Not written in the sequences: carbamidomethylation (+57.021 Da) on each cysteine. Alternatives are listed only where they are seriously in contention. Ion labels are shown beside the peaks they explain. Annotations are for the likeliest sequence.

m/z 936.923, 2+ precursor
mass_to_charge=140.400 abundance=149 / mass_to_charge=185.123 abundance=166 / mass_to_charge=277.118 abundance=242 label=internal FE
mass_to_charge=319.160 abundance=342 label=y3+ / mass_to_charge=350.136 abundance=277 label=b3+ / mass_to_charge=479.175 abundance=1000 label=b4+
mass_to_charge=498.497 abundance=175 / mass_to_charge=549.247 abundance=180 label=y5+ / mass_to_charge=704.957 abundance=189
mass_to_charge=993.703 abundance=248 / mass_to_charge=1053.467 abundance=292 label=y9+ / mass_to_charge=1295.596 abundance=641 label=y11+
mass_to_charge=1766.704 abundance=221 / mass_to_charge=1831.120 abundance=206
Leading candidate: SDFEVLEFDLETEN[+0.9840]GK
Reliability: good, 85%
Other contenders: none close
Share of listed intensity explained: 69%; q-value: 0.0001; Source protein: WD_REPEATS_REGION domain-containing protein (CELE_K05C4.5, Q9XUU8); Protein's organism: Caenorhabditis elegans; Precursor neutral mass: 1871.831 Da

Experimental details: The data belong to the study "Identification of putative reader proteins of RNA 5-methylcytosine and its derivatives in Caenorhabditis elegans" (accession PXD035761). Species sampled: Caenorhabditis elegans. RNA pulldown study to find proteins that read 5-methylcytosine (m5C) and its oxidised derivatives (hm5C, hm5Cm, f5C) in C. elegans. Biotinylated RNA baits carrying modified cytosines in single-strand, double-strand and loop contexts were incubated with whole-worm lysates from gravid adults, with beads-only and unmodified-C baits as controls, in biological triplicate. Experimental condition: material: whole worm lysate, RNA bait pulldown; time: gravid adult; medium: NGM plates with E. coli HB101. Protein cleavage by trypsin. Data were collected on Q Exactive. Where isotope peaks gave a fragment's charge, it was converted to its singly charged m/z.